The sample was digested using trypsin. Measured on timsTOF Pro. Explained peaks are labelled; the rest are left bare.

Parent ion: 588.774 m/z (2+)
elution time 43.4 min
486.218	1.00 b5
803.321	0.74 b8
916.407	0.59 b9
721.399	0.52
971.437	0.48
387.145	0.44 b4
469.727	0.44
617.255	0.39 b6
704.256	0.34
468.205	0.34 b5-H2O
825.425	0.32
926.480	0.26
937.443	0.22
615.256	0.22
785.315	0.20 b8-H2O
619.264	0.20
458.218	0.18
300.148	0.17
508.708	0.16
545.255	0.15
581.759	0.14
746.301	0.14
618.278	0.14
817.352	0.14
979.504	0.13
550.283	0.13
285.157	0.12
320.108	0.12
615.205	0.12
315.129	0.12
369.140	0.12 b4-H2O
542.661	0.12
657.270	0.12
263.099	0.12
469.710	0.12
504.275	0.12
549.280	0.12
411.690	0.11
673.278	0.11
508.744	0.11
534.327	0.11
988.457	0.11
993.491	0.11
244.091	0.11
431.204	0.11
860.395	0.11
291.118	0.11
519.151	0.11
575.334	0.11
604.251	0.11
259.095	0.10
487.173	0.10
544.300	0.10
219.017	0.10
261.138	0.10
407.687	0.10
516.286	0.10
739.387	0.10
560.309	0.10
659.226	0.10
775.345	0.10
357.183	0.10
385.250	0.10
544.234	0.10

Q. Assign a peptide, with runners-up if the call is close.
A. EADAVMGEILE
Certainty: confident

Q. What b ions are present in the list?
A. b4, b5, b6, b8 and b9.

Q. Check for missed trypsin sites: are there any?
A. The peptide contains none.

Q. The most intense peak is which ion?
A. m/z 486.218 represents b5, namely the first 5 residues (EADAV), charge 1+.